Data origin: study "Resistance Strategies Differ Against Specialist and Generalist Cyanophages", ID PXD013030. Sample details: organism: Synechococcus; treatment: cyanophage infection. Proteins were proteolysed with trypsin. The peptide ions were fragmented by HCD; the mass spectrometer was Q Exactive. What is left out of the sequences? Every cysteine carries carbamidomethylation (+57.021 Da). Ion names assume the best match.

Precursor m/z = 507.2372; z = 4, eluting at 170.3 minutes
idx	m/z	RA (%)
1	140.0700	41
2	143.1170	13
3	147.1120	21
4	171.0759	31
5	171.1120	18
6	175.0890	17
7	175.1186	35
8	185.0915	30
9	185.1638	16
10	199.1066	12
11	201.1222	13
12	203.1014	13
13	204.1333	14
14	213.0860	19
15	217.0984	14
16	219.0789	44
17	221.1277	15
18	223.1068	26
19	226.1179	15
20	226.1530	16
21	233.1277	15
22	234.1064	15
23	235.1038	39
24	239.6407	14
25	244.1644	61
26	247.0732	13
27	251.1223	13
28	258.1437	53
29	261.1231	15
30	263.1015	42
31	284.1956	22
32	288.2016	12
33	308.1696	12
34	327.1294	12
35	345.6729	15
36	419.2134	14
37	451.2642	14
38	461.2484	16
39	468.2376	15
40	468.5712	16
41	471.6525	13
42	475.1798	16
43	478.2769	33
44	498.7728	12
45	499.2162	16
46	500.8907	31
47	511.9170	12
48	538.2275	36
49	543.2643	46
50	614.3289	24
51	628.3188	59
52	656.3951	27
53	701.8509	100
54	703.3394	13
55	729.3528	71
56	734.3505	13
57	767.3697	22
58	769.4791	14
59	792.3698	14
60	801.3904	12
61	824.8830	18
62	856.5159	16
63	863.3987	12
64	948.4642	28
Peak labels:
m/z 147.1120: y1
m/z 203.1014: a2
m/z 213.0860: b2-18
m/z 226.1530: y2-18
m/z 239.6407: y4^2
m/z 244.1644: y2
m/z 308.1696: y5^2
m/z 419.2134: y11^3
m/z 461.2484: y4-17
m/z 468.2376: y12^3
m/z 468.5712: y12^3 M+1
m/z 475.1798: b4-18
m/z 478.2769: y4
m/z 511.9170: y13^3
m/z 543.2643: y9^2
m/z 628.3188: y11^2
m/z 701.8509: y12^2
m/z 767.3697: y13^2
m/z 801.3904: y7
m/z 824.8830: y14^2
m/z 948.4642: y8
Proposed peptide: ETFDMFGIHFEGHPHPK
Reliability: confident, 99%
Theoretical neutral mass: 2024.9203 Da
Intensity explained: 37%
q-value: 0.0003
Measured neutral mass: 2024.920 Da
Residues whose order the peaks leave open: E1-F3, G7-I8, E11-G12, P14-H15